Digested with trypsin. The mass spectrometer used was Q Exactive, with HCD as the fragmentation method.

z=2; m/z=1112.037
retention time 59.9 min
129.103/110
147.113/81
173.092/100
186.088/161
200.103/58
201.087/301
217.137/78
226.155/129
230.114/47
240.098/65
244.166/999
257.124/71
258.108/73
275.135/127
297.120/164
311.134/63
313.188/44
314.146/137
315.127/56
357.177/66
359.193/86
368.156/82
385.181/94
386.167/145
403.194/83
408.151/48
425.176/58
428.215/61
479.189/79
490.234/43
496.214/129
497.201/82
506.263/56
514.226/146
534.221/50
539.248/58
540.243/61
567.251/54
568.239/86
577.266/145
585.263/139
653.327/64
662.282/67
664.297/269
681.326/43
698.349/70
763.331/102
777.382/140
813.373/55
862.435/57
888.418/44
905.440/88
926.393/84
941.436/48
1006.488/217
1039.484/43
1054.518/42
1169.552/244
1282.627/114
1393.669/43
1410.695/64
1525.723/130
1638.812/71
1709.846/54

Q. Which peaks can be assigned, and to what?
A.
147.113 → y1
244.166 → y2
359.193 → y3
490.234 → y4
577.266 → y5
664.297 → y6
777.382 → y7
905.440 → y8
1006.488 → y9
1169.552 → y10
1282.627 → y11
1410.695 → y12
1525.723 → y13
1638.812 → y14
1709.846 → y15
201.087 → b2
258.108 → b3
386.167 → b4
514.226 → b5
585.263 → b6
698.349 → b7
813.373 → b8
941.436 → b9
1054.518 → b10
129.103 → y1-18
226.155 → y2-18
888.418 → y8-17
1393.669 → y12-17
240.098 → b3-18
368.156 → b4-18
496.214 → b5-18
497.201 → b5-17
567.251 → b6-18
568.239 → b6-17
681.326 → b7-17
173.092 → a2
230.114 → a3
186.088 → int. GQ
200.103 → int. QA
257.124 → int. QQ
313.188 → int. QAL
314.146 → int. GQQ
357.177 → int. LDQ
385.181 → int. GQQA
428.215 → int. QALD
506.263 → int. QLYT

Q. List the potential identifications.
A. AEGQQALDQLYTQLSSMDPK
Estimated probability: 98%

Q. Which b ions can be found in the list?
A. b2, b3, b4, b5, b6, b7, b8, b9 and b10.

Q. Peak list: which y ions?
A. y1, y2, y3, y4, y5, y6, y7, y8, y9, y10, y11, y12, y13, y14 and y15.